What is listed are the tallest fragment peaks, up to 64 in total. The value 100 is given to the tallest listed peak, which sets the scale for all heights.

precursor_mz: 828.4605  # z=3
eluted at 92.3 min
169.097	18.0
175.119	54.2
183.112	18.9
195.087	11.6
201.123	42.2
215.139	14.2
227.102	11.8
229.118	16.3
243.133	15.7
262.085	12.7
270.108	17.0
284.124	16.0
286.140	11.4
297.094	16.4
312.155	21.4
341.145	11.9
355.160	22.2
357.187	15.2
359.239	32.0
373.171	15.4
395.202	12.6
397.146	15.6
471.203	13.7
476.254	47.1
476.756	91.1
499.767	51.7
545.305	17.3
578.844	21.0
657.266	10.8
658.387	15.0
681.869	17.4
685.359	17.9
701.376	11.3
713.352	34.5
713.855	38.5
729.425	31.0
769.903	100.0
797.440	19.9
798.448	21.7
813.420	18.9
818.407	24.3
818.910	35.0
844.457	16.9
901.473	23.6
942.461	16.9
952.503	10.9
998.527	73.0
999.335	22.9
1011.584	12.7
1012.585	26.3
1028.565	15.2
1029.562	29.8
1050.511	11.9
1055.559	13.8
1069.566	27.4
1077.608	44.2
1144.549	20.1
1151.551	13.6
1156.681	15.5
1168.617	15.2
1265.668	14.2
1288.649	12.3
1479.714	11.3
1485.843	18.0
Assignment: LSEPELKRPAPPVAPGDALADLAR [very high]
Modified residues: none
Chemical formula: C110H183N31O34
Error: +2.1 ppm
Backbone bonds with an ion: 13 of 23
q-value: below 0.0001
Protein: TIGR02453 family protein (SPO1259, Q5LU01)
Taxon: Ruegeria pomeroyi
Precursor neutral mass: 2482.360 Da
Fragment annotation:
| m/z | ion |
|---|---|
| 175.119 | y1 |
| 183.112 | b2-H2O |
| 201.123 | b2 |
| 270.108 | PGD internal |
| 312.155 | b3-H2O |
| 341.145 | APGD internal |
| 359.239 | y3 |
| 499.767 | y10²⁺ |
| 545.305 | y5 |
| 658.387 | y6 |
| 681.869 | y14²⁺ |
| 729.425 | y7 |
| 797.440 | b7 |
| 844.457 | y8 |
| 901.473 | y9 |
| 998.527 | y10 |
| 1069.566 | y11 |
| 1077.608 | y21²⁺ |
| 1485.843 | b14 |
Probable co-eluting peptide: DAPAGGGMPDMGGMGGM[Oxidation]M (2+, m/z 828.30): b3 284.124, y2 297.094, b4 355.160, b8 657.266, y10 999.335

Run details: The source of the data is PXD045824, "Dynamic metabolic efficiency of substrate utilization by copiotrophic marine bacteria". The study's record names Alteromonas macleodii and Ruegeria pomeroyi DSS-3. Recorded for this sample: strain: DSS-3; material: cells; medium: glucose + acetate. Digested with trypsin. The instrument was Orbitrap Fusion.